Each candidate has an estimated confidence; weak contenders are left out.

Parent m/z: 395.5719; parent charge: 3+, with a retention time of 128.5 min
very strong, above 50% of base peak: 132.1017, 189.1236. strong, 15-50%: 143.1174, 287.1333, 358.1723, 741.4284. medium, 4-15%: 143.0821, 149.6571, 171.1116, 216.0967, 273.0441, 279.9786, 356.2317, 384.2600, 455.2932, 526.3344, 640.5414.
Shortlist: {"[+43.0058]-KLVAASQAALGL": 0.85}
Chemical formula: C52H93N15O16 | Share of listed intensity explained: 76% | Bond coverage: 6 of 11 | From protein: Albumin (ALB, P02768) | Residues: 598-609 | Neutral mass: 1183.694 Da | Order not fixed by the main ion series: K1-V3, S6-Q7, A8-L10
Ions assigned: 132.1017 is y(1); 143.0821 is internal-AA; 171.1116 is y(2)-H2O; 189.1236 is y(2); 216.0967 is internal-SQ; 287.1333 is internal-ASQ; 358.1723 is internal-AASQ; 384.2600 is b(3); 455.2932 is b(4); 526.3344 is b(5); 741.4284 is b(7)

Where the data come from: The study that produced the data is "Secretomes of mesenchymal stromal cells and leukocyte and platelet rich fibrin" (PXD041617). Sample origin: Homo sapiens. Sample conditions: material: L-PRF conditioned medium; extract: conditioned medium, 3 kDa ultrafiltration. The proteins were cleaved with trypsin. MS2 spectra: HCD, acquired on LTQ Orbitrap Elite.